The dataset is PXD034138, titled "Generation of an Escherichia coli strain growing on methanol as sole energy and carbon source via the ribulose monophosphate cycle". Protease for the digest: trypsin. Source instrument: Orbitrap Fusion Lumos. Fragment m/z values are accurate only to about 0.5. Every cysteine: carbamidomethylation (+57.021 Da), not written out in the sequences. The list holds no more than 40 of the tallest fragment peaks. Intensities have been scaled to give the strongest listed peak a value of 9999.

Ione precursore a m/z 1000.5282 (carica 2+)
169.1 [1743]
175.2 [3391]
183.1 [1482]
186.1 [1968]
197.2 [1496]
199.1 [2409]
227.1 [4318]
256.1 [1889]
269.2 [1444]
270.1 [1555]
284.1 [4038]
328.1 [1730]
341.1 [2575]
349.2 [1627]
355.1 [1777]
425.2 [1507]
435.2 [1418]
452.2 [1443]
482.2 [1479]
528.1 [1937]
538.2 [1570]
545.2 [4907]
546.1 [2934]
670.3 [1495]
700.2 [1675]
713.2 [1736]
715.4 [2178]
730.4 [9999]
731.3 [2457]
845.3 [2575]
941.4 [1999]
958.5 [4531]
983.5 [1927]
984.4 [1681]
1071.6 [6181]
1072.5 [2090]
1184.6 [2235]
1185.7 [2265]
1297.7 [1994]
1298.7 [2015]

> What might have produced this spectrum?
1) GM[Oxidation]GPENTLILIDGKPVSSR: 0.99

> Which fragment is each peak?
y1 = 175.2, b4-H2O = 341.1, y3 = 349.2, y5 = 545.2, y13^2 = 700.2, y7 = 730.4, y7 iso1 = 731.3, y8 = 845.3, y9-NH3 = 941.4, y9 = 958.5, y10 = 1071.6, y10 iso1 = 1072.5, y11 = 1184.6, y12 = 1297.7, y12 iso1 = 1298.7

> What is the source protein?
Ferrienterobactin receptor (fepA, P05825), residues 98 to 116.

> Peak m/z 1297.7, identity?
It is y12 at m/z 1297.7: the last 12 residues (LILIDGKPVSSR), charge 1+.